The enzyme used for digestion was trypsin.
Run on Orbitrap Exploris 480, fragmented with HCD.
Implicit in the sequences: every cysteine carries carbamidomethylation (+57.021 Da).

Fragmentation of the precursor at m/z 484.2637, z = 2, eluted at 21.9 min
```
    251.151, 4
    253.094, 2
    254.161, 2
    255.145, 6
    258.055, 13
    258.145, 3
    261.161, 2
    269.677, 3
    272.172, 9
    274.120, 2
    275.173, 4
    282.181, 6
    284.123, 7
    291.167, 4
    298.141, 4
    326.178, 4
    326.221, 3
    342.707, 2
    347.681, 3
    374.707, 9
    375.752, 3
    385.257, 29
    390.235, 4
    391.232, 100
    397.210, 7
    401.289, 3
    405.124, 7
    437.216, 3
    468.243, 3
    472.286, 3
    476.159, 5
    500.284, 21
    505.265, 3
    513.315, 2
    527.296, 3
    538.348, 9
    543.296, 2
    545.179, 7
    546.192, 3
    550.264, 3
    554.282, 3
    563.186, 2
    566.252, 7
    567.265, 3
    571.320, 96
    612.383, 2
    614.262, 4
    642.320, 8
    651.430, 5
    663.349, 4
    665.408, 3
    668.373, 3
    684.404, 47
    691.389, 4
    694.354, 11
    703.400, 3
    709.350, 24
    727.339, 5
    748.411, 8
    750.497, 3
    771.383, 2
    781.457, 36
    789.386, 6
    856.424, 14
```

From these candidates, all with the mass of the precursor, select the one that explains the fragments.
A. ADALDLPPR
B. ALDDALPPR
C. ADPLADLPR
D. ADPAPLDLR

Option C: ADPLADLPR. b and y ions that find a matching peak: 3 for A, 2 for B, 11 for C and 5 for D.

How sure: 99%
Peak identities:
- y2-H2O, 254.161
- y2-NH3, 255.145
- y2, 272.172
- int PLA, 282.181
- b3, 284.123
- y6++, 342.707
- y3, 385.257
- y7++, 391.232
- b4, 397.210
- b5, 468.243
- y4, 500.284
- y5, 571.320
- y6, 684.404
- y7, 781.457